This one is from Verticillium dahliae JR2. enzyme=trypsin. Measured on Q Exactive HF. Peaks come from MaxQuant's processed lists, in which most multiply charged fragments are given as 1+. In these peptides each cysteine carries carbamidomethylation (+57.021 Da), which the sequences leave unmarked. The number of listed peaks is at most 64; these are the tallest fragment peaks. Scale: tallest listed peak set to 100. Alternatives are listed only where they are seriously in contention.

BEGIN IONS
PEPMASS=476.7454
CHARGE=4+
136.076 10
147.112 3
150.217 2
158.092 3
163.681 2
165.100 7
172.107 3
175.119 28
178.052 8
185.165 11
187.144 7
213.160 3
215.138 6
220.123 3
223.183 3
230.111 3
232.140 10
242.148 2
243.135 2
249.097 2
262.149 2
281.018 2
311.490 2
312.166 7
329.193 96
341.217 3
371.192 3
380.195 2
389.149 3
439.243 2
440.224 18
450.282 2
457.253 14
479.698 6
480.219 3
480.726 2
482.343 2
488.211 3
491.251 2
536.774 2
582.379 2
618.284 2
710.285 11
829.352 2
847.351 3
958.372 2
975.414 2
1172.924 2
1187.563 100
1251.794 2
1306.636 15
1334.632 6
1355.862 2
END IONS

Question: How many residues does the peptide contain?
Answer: 16 residues in total.

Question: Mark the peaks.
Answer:
- y1 +R, 175.119
- y2 +G, 232.140
- y3 +P, 329.193
- y3^2+, 165.100
- y4 +Q, 457.253
- b2 +VI, 213.160
- b3 +Q, 341.217
- b9^2+, 536.774
- b10 +D, 1187.563
- b11 +F, 1334.632
- y1-17, 158.092
- y3-17, 312.166
- y4-18, 439.243
- y4-17, 440.224
- a2, 185.165
- a11, 1306.636
- int(IQ), 242.148
- int(CLD), 389.149

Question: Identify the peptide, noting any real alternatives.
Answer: VIQHPSHCLDFLQPGR
ID confidence: 99%

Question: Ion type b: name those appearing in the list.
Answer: b2, b3, b9, b10 and b11.

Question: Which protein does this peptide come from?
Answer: ATP-dependent RNA helicase DOB1 (BJF96_g3877, A0AA44WN79), residues 685 to 700; number of other genes with the same peptide: 1.